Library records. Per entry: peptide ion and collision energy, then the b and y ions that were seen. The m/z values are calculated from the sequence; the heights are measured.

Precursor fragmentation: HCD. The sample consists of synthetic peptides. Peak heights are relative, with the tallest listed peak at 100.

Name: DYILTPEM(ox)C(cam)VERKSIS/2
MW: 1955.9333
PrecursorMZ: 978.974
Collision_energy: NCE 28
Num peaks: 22
279.098 72 b2
392.182 100 b3
434.261 4 y4
505.266 35 b4
563.273 2 y9 2+
590.362 11 y5
606.313 31 b5
676.321 49 y11 2+
719.405 5 y6
726.845 31 y12 2+
783.387 20 y13 2+
818.473 2 y7
826.395 2 b13 2+
839.929 10 y14 2+
869.911 11 b14 2+
921.460 11 y15 2+
926.453 12 b15 2+
978.504 6 y8
1125.539 3 y9
1351.634 57 y11
1452.682 9 y12
1565.766 2 y13

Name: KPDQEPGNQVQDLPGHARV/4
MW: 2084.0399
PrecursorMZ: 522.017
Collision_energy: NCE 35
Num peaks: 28
226.155 9 b2
241.645 6 y4 2+
270.156 3 y5 2+
274.187 3 y2
318.682 54 y6 2+
341.182 4 b3
345.224 10 y3
348.172 3 b6 2+
375.224 11 y7 2+
376.682 1 b7 2+
432.738 4 y8 2+
433.704 5 b8 2+
469.241 9 b4
482.283 9 y4
496.767 9 y9 2+
497.733 4 b9 2+
539.305 22 y5
546.301 5 y10 2+
598.283 45 b5
636.358 100 y6
695.336 1 b6
749.442 17 y7
752.357 13 b7
864.469 16 y8
866.400 10 b8
992.527 8 y9
994.459 7 b9
1091.596 2 y10

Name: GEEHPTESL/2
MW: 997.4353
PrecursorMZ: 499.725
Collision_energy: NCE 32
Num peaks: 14
110.071 27 imm. H
132.102 100 y1
187.071 17 b2
219.134 79 y2
316.114 2 b3
390.662 1 b7 2+
434.178 3 b8 2+
453.173 88 b4
546.277 11 y5
550.226 8 b5
651.273 21 b6
780.316 57 b7
812.378 3 y7
867.348 48 b8

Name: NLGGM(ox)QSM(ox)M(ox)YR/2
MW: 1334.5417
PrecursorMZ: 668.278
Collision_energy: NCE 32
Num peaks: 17
175.119 37 y1
228.134 100 b2
285.156 22 b3
338.182 25 y2
342.177 10 b4
424.175 5 y6 2+
485.218 21 y3
497.693 17 y7 2+
526.204 14 y8 2+
554.715 18 y9 2+
611.257 17 y10 2+
632.253 28 y4
719.285 65 y5
847.344 55 y6
994.379 10 y7
1051.401 21 y8
1108.422 86 y9

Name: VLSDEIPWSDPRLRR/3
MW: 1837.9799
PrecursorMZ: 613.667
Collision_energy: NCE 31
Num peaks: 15
175.119 15 y1
213.160 22 b2
300.192 2 b3
349.233 47 y5 2+
415.219 2 b4
543.302 2 y8 2+
544.261 4 b5
591.828 53 y9 2+
648.370 13 y10 2+
697.458 13 y5
712.891 17 y11 2+
770.405 13 y12 2+
813.921 100 y13 2+
870.463 14 y14 2+
899.517 2 y7

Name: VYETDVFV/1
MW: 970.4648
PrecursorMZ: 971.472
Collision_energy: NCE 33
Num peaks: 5
263.139 100 b2
265.155 27 y2
392.182 34 b3
608.256 51 b5
707.325 12 b6

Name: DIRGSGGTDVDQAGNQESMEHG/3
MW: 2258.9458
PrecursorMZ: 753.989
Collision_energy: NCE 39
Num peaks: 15
213.098 52 y2
229.118 16 b2
342.141 14 y3
385.219 8 b3
430.199 13 b9 2+
473.181 6 y4
529.273 8 b5
560.213 17 y5
586.294 7 b6
643.316 16 b7
689.256 7 y6
744.363 31 b8
859.390 100 b9
958.459 9 b10
1073.486 25 b11

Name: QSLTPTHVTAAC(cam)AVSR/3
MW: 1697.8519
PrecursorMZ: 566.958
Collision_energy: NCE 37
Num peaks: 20
175.119 11 y1
216.098 4 b2
262.151 6 y2
296.647 2 y5 2+
329.182 3 b3
361.219 7 y3
430.230 1 b4
432.257 15 y4
536.272 22 y10 2+
586.796 4 y11 2+
592.287 29 y5
635.322 9 y12 2+
663.324 23 y6
685.846 6 y13 2+
734.361 29 y7
835.409 100 y8
934.477 43 y9
1071.536 9 y10
1172.584 5 y11
1269.637 3 y12

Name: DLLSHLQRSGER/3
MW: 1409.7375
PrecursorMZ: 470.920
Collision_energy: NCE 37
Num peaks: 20
175.119 25 y1
229.118 21 b2
302.662 2 y5 2+
304.162 1 y2
342.202 2 b3
361.183 2 y3
366.691 7 y6 2+
423.233 22 y7 2+
429.234 1 b4
448.215 9 y4
491.762 26 y8 2+
535.279 100 y9 2+
566.293 1 b5
591.821 85 y10 2+
604.316 1 y5
648.363 2 y11 2+
679.377 1 b6
732.375 1 y6
845.459 1 y7
982.518 1 y8

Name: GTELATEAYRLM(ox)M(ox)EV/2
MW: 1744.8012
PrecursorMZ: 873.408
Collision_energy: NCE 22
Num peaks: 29
159.076 6 b2
247.129 7 y2
288.119 39 b3
394.164 64 y3
401.203 37 b4
472.240 61 b5
541.200 59 y4
573.288 33 b6
654.284 54 y5
673.310 6 y11 2+
676.829 10 b12 2+
702.330 24 b7
729.852 12 y12 2+
750.347 37 b13 2+
773.368 36 b8
794.373 10 y13 2+
810.385 76 y6
814.868 81 b14 2+
936.431 29 b9
973.448 91 y7
1044.485 78 y8
1092.532 60 b10
1173.528 58 y9
1205.616 51 b11
1274.576 100 y10
1345.613 50 y11
1352.651 43 b12
1458.697 7 y12
1499.687 8 b13

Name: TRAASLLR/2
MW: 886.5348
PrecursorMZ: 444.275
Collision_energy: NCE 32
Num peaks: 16
175.119 100 y1
244.135 1 b5 2+
258.156 13 b2
288.203 5 y2
300.677 2 b6 2+
329.193 2 b3
357.219 1 b7 2+
393.751 14 y7 2+
400.230 3 b4
401.287 4 y3
487.262 16 b5
488.319 17 y4
559.356 28 y5
600.346 65 b6
630.393 92 y6
713.430 42 b7

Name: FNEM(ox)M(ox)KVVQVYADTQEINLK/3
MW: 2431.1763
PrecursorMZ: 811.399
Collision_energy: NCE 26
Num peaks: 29
147.113 18 y1
260.197 5 y2
262.119 14 b2
374.240 21 y3
456.701 14 b7 2+
487.324 13 y4
506.236 13 b8 2+
570.265 77 b9 2+
597.804 32 y10 2+
616.366 13 y5
619.799 64 b10 2+
647.338 6 y11 2+
685.232 5 b5
701.331 26 b11 2+
736.849 7 b12 2+
744.425 21 y6
813.327 6 b6
845.473 39 y7
912.395 20 b7
960.500 67 y8
1011.464 32 b8
1021.518 8 y17 2+
1031.537 100 y9
1086.040 5 y18 2+
1087.001 6 b18 2+
1139.522 22 b9
1194.600 91 y10
1238.591 17 b10
1293.668 27 y11

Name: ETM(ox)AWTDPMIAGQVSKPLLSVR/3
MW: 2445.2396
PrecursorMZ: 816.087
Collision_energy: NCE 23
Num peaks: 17
175.119 3 y1
231.098 2 b2
378.133 5 b3
449.170 7 b4
592.362 2 y11 2+
627.880 3 y12 2+
635.249 5 b5
684.422 6 y13 2+
684.440 6 y6
798.469 36 y15 2+
855.982 29 y16 2+
899.567 2 y8
906.506 100 y17 2+
999.546 43 y18 2+
1035.064 23 y19 2+
1108.582 6 y20 2+
1183.716 2 y11